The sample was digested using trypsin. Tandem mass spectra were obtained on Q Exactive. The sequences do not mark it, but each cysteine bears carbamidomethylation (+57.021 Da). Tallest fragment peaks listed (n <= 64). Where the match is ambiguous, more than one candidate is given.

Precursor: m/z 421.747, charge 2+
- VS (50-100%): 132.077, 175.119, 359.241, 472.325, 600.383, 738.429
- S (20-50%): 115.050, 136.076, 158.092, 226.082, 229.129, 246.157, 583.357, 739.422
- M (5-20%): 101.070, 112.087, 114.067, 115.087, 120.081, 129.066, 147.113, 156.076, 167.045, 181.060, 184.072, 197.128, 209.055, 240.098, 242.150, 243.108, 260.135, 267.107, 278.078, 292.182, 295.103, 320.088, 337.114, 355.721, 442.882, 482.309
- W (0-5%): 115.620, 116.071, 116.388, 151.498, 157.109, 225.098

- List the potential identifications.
  1) NQQIIAR, 99%

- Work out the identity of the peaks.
  y(3) at 359.241 | y(4) at 472.325 | y(5) at 600.383 | y(1) at 175.119 | y(2) at 246.157 | b(2)-NH3 at 226.082 | y(5)-NH3 at 583.357 | y(1)-NH3 at 158.092 | y(2)-NH3 at 229.129 | b(2) at 243.108 | Q immonium at 101.070 | y(5)-NH3^2 at 292.182 | R-NH3 immonium at 112.087 | int. QI at 242.150 | b(2)-H2O at 225.098 | y(1)-H2O at 157.109

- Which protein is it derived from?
  ABC transporter domain-containing protein (HMPREF9195_02272, A0AA87NKU6, Treponema medium), residues 325 to 331.